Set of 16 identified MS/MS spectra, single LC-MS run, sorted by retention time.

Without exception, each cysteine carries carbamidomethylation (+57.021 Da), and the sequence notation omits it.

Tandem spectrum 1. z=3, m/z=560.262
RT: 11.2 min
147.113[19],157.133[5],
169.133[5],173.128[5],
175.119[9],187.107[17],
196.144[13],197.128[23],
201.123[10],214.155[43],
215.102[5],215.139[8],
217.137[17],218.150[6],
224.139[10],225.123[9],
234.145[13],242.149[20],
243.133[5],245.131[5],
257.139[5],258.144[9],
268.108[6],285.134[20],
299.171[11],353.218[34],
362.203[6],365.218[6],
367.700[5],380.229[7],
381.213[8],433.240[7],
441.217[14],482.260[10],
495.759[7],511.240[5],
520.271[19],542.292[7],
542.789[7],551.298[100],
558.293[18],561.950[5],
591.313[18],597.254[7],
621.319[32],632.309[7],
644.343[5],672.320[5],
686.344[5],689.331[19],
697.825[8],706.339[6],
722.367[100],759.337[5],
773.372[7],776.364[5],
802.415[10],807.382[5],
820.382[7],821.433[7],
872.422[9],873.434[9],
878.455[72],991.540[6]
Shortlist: {"FHSEETKNDPEFAK": "90%"}
Peak assignments:
147.113,y1
218.150,y2
365.218,y3
591.313,y5
706.339,y6
820.382,y7
697.825,y12++
511.240,y13+++
285.134,b2
201.123,y2-NH3
257.139,a2

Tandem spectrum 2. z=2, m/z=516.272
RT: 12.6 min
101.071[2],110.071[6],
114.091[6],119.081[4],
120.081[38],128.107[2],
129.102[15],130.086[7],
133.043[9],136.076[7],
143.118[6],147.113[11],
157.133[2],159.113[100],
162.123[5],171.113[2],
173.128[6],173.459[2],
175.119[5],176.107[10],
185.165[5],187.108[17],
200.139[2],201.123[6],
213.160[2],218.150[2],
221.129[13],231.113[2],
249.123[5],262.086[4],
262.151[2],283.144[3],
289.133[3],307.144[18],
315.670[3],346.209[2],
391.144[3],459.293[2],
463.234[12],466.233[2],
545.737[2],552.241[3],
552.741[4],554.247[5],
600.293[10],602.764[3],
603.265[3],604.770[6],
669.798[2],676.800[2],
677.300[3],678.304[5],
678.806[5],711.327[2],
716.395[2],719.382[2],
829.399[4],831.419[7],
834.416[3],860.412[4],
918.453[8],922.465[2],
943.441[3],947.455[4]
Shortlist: {"LSDEQLQAK": "90%"}
Peak assignments:
147.113,y1
218.150,y2
346.209,y3
459.293,y4
716.395,y6
831.419,y7
918.453,y8
201.123,b2
129.102,y1-H2O
130.086,y1-NH3
200.139,y2-H2O
173.128,a2
101.071,imm(Q)

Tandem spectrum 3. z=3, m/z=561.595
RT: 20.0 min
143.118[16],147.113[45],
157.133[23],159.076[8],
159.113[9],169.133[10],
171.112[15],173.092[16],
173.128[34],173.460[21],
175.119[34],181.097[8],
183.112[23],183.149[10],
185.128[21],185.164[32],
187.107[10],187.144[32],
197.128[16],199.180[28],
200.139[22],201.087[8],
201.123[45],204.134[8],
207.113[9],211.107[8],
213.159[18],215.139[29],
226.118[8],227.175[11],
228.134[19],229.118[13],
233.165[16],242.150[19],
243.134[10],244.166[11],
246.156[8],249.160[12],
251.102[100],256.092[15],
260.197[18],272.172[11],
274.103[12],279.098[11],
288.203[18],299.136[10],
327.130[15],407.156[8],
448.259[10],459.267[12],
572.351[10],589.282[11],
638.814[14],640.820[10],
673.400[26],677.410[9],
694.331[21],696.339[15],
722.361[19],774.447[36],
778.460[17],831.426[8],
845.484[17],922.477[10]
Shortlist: {"DYQVEDDNKQGMIK": "90%"}
Peak assignments:
147.113,y1
260.197,y2
448.259,y4
589.282,y10++
638.814,y11++
279.098,b2
407.156,b3
694.331,y12-NH3++
251.102,a2

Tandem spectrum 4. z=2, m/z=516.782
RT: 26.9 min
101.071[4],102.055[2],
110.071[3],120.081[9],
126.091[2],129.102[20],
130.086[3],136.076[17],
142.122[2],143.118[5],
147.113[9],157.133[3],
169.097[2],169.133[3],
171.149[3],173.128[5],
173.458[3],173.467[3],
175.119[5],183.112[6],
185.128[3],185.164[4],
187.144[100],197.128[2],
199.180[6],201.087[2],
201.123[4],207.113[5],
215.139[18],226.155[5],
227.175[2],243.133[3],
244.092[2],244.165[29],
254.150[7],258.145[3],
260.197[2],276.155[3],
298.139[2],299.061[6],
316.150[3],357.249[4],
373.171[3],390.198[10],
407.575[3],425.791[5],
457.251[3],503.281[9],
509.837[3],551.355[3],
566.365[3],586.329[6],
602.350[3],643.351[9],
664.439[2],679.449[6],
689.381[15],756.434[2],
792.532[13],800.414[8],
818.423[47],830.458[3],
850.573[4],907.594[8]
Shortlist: {"TIESVLNEK": "99%"}
Peak assignments:
147.113,y1
276.155,y2
390.198,y3
503.281,y4
602.350,y5
689.381,y6
818.423,y7
215.139,b2
129.102,y1-H2O
130.086,y1-NH3
258.145,y2-H2O
373.171,y3-NH3
800.414,y7-H2O
457.251,y8-H2O++
197.128,b2-H2O
187.144,a2
243.133,int. IE
244.092,int. NE
298.139,int. ESV-H2O
316.150,int. ESV
102.055,imm(E)

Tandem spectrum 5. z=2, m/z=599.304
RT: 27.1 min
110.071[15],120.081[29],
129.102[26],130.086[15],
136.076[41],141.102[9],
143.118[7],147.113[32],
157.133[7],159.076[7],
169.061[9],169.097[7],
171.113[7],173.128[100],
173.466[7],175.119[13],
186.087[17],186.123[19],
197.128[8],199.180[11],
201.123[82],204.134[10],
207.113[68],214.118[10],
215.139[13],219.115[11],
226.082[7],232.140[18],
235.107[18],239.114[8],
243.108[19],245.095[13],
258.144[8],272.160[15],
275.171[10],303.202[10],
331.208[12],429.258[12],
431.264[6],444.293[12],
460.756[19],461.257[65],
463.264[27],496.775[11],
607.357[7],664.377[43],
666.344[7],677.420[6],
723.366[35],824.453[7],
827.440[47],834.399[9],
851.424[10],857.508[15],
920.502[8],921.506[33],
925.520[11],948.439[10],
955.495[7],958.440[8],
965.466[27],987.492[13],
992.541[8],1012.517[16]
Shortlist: {"ANGQYGYLVGR": "99%"}
Peak assignments:
175.119,y1
232.140,y2
331.208,y3
444.293,y4
607.357,y5
664.377,y6
827.440,y7
955.495,y8
1012.517,y9
186.087,b2
243.108,b3
169.061,b2-NH3
226.082,b3-NH3
136.076,imm(Y)

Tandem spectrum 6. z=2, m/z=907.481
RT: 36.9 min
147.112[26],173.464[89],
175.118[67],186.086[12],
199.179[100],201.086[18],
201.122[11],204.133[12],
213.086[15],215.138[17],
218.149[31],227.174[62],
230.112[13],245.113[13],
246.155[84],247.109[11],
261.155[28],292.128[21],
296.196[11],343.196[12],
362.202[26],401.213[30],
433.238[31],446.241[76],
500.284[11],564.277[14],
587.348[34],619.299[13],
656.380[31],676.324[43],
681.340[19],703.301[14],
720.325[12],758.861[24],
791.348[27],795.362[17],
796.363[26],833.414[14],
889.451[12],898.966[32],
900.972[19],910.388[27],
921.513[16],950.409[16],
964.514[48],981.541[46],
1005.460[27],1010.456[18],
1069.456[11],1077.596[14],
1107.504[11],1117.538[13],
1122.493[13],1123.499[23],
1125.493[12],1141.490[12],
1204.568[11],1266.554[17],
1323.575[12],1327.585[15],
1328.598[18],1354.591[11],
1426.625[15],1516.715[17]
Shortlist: {"IGGSNYQIPVEVRPER": "90%"}
Peak assignments:
175.118,y1
401.213,y3
656.380,y5
981.541,y8
720.325,b7
833.414,b8
964.514,y8-NH3
1077.596,y9-NH3
703.301,b7-NH3
898.966,precursor-NH3++

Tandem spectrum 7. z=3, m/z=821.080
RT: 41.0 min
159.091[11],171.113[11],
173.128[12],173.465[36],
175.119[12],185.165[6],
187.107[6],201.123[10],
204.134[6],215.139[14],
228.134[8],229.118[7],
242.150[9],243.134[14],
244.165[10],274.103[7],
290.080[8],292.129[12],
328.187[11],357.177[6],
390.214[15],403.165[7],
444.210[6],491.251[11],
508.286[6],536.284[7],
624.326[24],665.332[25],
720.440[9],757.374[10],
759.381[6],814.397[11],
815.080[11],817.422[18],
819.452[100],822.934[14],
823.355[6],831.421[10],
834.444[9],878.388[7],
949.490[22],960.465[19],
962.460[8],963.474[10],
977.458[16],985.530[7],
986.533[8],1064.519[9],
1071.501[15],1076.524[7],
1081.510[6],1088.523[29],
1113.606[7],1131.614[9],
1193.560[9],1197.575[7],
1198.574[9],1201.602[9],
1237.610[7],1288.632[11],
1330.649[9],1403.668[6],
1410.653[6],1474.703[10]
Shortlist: {"ELVGHGIQPSIHEDPEVPHWGK": "90%"}
Peak assignments:
204.134,y2
390.214,y3
624.326,y5
949.490,y8
1064.519,y9
1193.560,y10
814.397,y14++
963.474,y17++
243.134,b2
536.284,b5
834.444,b8
1131.614,b11
187.107,y2-NH3
817.422,b8-NH3
1113.606,b11-H2O
215.139,a2
508.286,a5
815.080,precursor-H2O+++
159.091,imm(W)

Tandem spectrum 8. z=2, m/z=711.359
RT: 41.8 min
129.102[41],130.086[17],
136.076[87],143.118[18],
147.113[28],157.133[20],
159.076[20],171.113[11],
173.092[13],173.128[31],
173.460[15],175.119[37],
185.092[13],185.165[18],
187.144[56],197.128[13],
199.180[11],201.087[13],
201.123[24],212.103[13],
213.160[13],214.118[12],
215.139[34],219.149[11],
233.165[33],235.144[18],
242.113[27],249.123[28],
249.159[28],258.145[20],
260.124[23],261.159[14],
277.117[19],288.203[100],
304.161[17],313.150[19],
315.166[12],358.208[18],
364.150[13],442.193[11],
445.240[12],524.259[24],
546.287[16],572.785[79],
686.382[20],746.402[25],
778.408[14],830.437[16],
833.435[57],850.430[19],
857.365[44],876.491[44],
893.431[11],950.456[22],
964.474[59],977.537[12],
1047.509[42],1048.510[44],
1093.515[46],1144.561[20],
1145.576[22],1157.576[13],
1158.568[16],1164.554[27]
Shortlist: {"FESMQIGLASPNK": "90%"}
Peak assignments:
147.113,y1
261.159,y2
358.208,y3
445.240,y4
686.382,y7
277.117,b2
364.150,b3
129.102,y1-H2O
130.086,y1-NH3
249.123,a2
Probable co-eluting peptide: TGTAEMSSILEER, charge 2, m/z 712.34; its peaks: b2 159.076, y1 175.119, b3 260.124, y2 304.161, y4 546.287, y6 746.402, y7 833.435, y8 964.474, y9 1093.515, y10 1164.554

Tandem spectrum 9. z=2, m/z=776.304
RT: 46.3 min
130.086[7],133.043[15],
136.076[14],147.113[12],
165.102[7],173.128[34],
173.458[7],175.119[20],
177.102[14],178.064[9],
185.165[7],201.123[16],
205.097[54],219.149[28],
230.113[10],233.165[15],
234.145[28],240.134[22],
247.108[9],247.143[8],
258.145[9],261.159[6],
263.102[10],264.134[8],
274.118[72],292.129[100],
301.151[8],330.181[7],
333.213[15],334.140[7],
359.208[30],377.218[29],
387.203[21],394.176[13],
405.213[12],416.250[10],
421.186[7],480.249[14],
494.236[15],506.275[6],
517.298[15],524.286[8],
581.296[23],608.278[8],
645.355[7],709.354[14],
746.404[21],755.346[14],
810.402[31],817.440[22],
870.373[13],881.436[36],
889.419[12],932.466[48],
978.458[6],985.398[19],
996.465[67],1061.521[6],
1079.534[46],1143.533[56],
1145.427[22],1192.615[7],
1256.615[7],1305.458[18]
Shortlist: {"VFCCDDFNGFDR": "90%"}
Peak assignments:
175.119,y1
494.236,y4
608.278,y5
755.346,y6
870.373,y7
985.398,y8
1145.427,y9
1305.458,y10
247.143,b2
219.149,a2
133.043,imm(C(cam))

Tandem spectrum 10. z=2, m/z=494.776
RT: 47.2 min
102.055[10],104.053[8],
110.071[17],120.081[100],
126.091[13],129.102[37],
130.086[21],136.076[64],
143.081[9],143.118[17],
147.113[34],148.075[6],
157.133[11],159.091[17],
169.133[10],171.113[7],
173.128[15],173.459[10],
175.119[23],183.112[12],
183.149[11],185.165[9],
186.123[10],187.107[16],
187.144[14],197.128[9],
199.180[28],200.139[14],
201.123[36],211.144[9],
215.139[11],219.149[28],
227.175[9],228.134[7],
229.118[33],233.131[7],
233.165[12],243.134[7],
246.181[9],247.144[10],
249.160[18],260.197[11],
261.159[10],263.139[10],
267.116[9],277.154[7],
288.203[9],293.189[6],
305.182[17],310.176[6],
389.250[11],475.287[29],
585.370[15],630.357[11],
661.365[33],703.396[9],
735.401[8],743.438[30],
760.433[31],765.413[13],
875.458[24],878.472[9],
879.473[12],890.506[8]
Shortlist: {"IDVWGIGTK": "99%"}
Peak assignments:
147.113,y1
305.182,y3
475.287,y5
661.365,y6
760.433,y7
875.458,y8
229.118,b2
129.102,y1-H2O
130.086,y1-NH3
310.176,b3-H2O
201.123,a2
228.134,int. GIG
159.091,imm(W)

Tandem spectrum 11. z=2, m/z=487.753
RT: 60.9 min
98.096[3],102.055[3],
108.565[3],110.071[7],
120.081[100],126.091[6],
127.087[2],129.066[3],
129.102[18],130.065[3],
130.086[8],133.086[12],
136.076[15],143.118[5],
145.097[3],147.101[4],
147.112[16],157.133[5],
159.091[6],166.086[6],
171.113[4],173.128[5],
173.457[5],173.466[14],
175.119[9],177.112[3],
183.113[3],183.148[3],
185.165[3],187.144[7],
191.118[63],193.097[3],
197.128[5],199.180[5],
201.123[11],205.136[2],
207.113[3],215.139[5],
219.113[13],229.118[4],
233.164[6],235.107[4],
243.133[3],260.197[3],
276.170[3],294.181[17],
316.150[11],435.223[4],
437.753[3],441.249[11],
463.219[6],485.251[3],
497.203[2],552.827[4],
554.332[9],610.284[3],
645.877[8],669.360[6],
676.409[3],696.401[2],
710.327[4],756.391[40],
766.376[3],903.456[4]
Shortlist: {"AFSDIFFK": "99%"}
Peak assignments:
147.112,y1
294.181,y2
441.249,y3
554.332,y4
669.360,y5
756.391,y6
903.456,y7
219.113,b2
129.102,y1-H2O
130.086,y1-NH3
276.170,y2-H2O
191.118,a2
201.123,int. DI-CO
207.113,int. FS-CO
229.118,int. DI
235.107,int. FS
316.150,int. SDI
463.219,int. FSDI
120.081,imm(F)

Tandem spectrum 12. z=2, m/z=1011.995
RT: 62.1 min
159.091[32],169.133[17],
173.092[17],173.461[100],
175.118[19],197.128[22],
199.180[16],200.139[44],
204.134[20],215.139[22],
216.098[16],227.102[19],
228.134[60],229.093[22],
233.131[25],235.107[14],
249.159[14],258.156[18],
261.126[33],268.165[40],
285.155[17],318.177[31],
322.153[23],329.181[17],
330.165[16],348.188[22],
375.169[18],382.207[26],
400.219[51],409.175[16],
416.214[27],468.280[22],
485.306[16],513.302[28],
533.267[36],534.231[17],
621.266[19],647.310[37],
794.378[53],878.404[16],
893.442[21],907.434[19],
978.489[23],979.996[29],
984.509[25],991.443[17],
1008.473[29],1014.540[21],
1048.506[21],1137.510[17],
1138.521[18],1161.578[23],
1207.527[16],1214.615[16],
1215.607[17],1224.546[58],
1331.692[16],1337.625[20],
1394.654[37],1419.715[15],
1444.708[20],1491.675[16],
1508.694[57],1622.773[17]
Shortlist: {"M[Oxidation]LNTESGLLGLSGISPDM[Oxidation]R": "99%"}
Peak assignments:
175.118,y1
322.153,y2
534.231,y4
621.266,y5
878.404,y8
1048.506,y10
1161.578,y11
1331.692,y13
261.126,b2
375.169,b3
258.156,y2-CH4SO
984.509,y10-CH4SO
197.128,b2-CH4SO
1214.615,b12-H2O
233.131,a2
979.996,precursor-CH4SO++

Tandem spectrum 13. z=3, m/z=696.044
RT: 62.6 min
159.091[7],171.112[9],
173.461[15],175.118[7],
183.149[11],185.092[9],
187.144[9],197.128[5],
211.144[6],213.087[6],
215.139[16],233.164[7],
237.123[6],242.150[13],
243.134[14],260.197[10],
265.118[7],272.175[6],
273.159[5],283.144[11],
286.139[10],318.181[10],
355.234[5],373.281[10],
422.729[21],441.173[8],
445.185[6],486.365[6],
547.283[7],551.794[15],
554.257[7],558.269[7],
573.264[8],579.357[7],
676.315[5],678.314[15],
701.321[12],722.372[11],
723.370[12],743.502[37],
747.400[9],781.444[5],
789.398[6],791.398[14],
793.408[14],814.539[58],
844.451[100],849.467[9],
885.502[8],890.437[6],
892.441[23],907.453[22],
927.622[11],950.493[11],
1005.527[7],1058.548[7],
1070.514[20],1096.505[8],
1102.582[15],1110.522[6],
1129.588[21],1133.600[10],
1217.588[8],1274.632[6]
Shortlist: {"KIPVDIDYNAIPSLATEAR": "90%"}
Peak assignments:
175.118,y1
547.283,y5
747.400,y7
844.451,y8
422.729,y8++
781.444,b7
1058.548,b9
1129.588,b10
211.144,b4-NH3++

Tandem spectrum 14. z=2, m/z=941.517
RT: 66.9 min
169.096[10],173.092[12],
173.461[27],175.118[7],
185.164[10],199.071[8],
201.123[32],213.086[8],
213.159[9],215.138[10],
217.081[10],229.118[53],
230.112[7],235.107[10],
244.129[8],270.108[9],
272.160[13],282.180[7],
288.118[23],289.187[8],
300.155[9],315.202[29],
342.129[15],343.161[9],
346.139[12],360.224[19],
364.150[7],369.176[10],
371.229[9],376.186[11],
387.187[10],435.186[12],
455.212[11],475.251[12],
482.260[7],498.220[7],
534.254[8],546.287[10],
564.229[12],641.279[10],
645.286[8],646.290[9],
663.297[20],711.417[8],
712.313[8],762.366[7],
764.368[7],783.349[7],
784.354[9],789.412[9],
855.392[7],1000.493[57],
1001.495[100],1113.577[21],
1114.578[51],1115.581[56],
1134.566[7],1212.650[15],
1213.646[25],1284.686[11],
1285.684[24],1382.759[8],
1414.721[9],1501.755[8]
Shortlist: {"TAVVEGLAQQIVDGSVPAK": "90%"}
Peak assignments:
315.202,y3
1212.650,y12
1382.759,y14
173.092,b2
272.160,b3
371.229,b4
201.123,y2-NH3
482.260,b5-H2O

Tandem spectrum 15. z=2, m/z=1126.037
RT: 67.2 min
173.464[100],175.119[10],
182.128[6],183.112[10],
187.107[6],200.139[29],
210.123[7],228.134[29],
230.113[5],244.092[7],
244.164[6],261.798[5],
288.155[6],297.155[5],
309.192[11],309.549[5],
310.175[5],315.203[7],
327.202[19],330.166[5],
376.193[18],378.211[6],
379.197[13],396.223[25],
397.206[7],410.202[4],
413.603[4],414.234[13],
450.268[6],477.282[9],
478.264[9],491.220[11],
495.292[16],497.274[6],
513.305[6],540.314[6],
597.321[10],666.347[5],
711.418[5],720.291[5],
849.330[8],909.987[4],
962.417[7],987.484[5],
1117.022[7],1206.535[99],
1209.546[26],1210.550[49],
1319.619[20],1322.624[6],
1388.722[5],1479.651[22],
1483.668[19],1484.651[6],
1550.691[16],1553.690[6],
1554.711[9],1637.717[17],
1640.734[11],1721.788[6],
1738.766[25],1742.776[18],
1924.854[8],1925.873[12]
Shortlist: {"QVVSVTSACIPFLENDDSNR": "99%"}
Peak assignments:
175.119,y1
376.193,y3
491.220,y4
720.291,y6
849.330,y7
962.417,y8
1206.535,y10
1319.619,y11
1479.651,y12
1550.691,y13
1637.717,y14
1738.766,y15
1924.854,y17
228.134,b2
327.202,b3
414.234,b4
513.305,b5
210.123,b2-H2O
309.192,b3-H2O
310.175,b3-NH3
396.223,b4-H2O
397.206,b4-NH3
495.292,b5-H2O
597.321,b6-NH3
200.139,a2
1117.022,precursor-H2O++
187.107,int. VS
244.092,int. EN
288.155,int. SVT
1925.873,y17 13C

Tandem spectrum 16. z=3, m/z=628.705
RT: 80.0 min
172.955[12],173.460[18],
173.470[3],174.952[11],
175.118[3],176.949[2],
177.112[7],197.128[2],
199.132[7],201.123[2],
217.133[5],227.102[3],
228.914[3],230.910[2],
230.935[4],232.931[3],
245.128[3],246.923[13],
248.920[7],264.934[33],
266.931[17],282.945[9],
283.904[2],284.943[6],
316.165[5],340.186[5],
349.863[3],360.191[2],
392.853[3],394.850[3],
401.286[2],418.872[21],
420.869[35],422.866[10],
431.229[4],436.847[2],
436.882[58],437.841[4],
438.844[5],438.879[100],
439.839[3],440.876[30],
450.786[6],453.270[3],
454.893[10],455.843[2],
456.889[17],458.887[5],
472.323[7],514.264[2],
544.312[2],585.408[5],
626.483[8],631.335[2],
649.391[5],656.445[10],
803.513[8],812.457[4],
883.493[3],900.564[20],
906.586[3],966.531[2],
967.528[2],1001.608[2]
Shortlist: {"IPEIPVYATPFALALIR": "90%"}
Peak assignments:
175.118,y1
401.286,y3
472.323,y4
585.408,y5
656.445,y6
803.513,y7
900.564,y8
450.786,y8++
1001.608,y9
340.186,b3
453.270,b4
649.391,b6
812.457,b7
883.493,b8
966.531,b9-H2O
967.528,b9-H2O 13C

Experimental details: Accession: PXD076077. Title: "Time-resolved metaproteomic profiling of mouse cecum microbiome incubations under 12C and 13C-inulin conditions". Cecal microbial cells incubated anaerobically at 37 °C in 10-fold diluted Gifu medium with 4 g/l inulin or U-13C-inulin; proteins trypsin-digested; label-free DDA LC-MS/MS on Orbitrap Fusion. Cleavage enzyme: trypsin. These are HCD spectra acquired on Orbitrap Fusion.